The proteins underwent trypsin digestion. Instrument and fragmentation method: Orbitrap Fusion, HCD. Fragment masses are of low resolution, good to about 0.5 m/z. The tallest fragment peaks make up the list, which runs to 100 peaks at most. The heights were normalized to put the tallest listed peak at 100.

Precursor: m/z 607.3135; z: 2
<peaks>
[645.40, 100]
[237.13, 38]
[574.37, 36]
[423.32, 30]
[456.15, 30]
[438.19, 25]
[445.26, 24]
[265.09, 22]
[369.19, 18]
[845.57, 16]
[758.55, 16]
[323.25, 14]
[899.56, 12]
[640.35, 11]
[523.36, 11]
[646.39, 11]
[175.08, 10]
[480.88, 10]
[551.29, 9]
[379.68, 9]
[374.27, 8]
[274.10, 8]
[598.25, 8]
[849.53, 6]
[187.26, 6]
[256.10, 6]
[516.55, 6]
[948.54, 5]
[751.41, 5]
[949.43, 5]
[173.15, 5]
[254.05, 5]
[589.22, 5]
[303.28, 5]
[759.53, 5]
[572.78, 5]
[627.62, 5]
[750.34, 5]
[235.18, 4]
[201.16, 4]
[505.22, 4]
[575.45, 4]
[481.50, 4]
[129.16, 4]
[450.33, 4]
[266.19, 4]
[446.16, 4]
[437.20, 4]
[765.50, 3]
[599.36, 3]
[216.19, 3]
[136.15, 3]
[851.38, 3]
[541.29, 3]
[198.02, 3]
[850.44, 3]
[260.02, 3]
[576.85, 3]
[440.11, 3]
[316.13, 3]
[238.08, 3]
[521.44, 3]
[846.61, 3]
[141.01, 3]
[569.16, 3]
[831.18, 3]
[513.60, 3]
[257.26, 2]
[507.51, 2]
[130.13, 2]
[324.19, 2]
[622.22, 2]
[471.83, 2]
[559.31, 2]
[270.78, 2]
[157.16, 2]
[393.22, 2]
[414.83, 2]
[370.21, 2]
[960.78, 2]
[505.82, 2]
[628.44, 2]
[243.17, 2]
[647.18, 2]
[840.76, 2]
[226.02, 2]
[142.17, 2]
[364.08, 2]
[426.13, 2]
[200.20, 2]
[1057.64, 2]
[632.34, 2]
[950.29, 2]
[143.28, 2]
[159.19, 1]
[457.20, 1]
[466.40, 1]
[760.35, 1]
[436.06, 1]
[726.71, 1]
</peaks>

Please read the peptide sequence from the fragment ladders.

The precursor has m/z 607.3135 and charge 2+, which gives a neutral mass of 1212.612 Da.

Beginning at water plus a proton (19.018), read the y ions from the C-terminus:
y1 175.08: +156.06 = R
y2 303.28: +128.20 = K/Q
y3 374.27: +70.99 = A
y4 445.26: +70.99 = A
y5 574.37: +129.11 = E
y6 645.40: +71.03 = A
y7 758.55: +113.15 = L/I
y8 845.57: +87.02 = S
From the final y ion to the full peptide (MH+): 368.05 = residues left unassigned

b fragments, read from the N-terminus, starting with one proton (1.007):
b 369.19: +368.18 = residues left unassigned
b 456.15: +86.96 = S
b 640.35: +184.20 = a mass that would fit A + L/I, or P + S

From these steps alone: [gap 368.18]SLAEAA(K/Q)R. L = Leu or Ile.

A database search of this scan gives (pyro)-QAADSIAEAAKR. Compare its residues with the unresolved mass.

Gap 368.18 -> (pyro)-QAAD (368.133)
The whole peptide comes to 1212.610 Da, against 1212.612 measured.

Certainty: very strong
Fragment ions: 157.16: y1-H2O | 175.08: y1 | 237.13: b3-NH3 | 303.28: y2 | 323.25: y6^2 | 369.19: b4 | 370.21: b4 iso1 | 374.27: y3 | 379.68: y7^2 | 423.32: y8^2 | 438.19: b5-H2O | 445.26: y4 | 446.16: y4 iso1 | 456.15: b5 | 457.20: b5 iso1 | 480.88: y9^2 | 541.29: a6 | 551.29: b6-H2O | 574.37: y5 | 575.45: y5 iso1 | 622.22: b7-H2O | 640.35: b7 | 645.40: y6 | 646.39: y6 iso1 | 751.41: b8-H2O | 758.55: y7 | 759.53: y7 iso1 | 845.57: y8 | 846.61: y8 iso1